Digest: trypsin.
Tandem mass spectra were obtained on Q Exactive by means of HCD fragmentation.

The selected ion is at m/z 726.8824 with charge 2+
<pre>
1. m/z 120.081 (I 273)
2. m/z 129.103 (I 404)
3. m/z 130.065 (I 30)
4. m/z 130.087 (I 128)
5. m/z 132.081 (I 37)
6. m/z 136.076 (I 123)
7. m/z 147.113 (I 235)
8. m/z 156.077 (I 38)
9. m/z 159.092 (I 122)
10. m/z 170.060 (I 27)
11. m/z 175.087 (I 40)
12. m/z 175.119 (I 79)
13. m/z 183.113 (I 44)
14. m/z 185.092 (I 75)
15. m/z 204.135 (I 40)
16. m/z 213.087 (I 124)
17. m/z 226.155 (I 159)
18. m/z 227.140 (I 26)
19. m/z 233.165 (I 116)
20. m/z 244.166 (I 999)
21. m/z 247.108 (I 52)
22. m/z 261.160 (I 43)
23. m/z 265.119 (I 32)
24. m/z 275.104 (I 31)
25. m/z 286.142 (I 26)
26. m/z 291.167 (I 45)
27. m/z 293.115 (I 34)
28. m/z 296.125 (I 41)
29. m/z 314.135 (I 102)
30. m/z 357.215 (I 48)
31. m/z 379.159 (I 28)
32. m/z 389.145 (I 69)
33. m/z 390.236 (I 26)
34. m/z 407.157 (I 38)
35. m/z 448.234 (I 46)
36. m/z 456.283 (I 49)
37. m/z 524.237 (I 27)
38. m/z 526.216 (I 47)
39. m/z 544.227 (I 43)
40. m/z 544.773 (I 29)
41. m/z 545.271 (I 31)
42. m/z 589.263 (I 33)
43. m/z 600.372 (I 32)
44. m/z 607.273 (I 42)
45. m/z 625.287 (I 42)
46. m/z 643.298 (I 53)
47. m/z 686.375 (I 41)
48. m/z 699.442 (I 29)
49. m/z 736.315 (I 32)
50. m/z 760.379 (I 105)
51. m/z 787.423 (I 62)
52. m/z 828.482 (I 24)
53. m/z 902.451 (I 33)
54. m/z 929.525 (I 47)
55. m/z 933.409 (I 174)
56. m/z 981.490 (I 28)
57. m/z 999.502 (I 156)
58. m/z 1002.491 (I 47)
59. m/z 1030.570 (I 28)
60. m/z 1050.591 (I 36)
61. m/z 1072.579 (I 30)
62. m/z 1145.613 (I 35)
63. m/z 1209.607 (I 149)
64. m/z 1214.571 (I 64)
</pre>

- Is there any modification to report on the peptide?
  Yes, record cyclisation to pyroglutamate on the N-terminus.

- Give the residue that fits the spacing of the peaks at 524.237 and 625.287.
  Gap 101.050: threonine (T), residue mass 101.048.

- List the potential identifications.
  (-17.03)-QVPDTTEVKIDPK
Confidence: 99%

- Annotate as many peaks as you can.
  y1-H2O = 129.103; y1-NH3 = 130.087; y1 = 147.113; a2 = 183.113; y2-H2O = 226.155; y2-NH3 = 227.140; y2 = 244.166; internal PDT-H2O = 296.125; internal PDT = 314.135; internal EVK = 357.215; internal VKID = 456.283; b5 = 524.237; internal PDTTE = 544.227; y5 = 600.372; b6-H2O = 607.273; b6 = 625.287; internal PDTTEV = 643.298; y6 = 699.442; b7-H2O = 736.315; y7 = 828.482; y8 = 929.525; b9 = 981.490; y9 = 1030.570; y10 = 1145.613; b11 = 1209.607

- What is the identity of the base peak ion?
  You are looking at y2 at m/z 244.166, which corresponds to the last 2 residues (PK), charge 1+.

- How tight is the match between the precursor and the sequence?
  The calculated m/z comes out at 726.8827, for an error of -0.4 ppm.

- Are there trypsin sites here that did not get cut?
  The count is 1, after K9.

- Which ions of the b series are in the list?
  b5, b6, b9 and b11.